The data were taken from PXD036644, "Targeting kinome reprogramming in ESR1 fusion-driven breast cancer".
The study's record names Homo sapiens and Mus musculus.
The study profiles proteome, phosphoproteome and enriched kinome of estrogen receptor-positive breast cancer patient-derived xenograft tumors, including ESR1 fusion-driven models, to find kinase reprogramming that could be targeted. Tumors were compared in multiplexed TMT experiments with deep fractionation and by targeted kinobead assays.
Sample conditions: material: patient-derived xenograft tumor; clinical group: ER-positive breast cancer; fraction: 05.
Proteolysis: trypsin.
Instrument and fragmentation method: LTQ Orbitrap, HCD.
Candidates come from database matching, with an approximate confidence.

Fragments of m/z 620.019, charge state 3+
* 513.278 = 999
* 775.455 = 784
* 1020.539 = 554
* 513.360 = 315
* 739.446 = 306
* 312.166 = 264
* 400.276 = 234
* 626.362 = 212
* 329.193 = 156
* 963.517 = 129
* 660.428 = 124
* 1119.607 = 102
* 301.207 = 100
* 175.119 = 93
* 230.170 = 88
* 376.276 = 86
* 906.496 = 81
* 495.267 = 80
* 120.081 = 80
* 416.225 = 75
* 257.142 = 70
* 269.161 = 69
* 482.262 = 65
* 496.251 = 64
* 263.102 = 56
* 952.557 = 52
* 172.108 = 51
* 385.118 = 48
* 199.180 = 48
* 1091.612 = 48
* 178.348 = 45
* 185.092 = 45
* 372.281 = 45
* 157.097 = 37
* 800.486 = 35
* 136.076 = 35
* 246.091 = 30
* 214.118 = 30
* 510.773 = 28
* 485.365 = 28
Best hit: [+229.1629]-AVIFDMGGVLIPSPGR
Probability correct: 99%
Elemental formula: C82[13C]4H141N20[15N]O22S | Calculated mass: 1857.0385 Da | Matched intensity: 91% | Bonds covered: 14 of 15 | Protein match: Acyl-CoA dehydrogenase family member 10 (ACAD10, Q6JQN1) | Residues: 44-59 | Species: Homo sapiens | Order taken from the database: P14-G15
Peak annotations: 175.12: y1; 329.19: y3; 416.23: y4; 513.28: y5; 257.14: y5²⁺; 626.36: y6; 739.45: y7; 952.56: y10; 301.21: b1; 400.28: b2; 513.36: b3; 660.43: b4; 775.46: b5; 906.50: b6; 963.52: b7; 1020.54: b8; 1119.61: b9; 312.17: y3-NH3; 495.27: y5-H2O; 496.25: y5-NH3; 372.28: a2; 485.37: a3; 1091.61: a9; 157.10: int. GV; 185.09: int. PS; 214.12: int. GGV; 246.09: int. MGG; 263.10: int. FD; 120.08: F immonium; 230.17: intact tag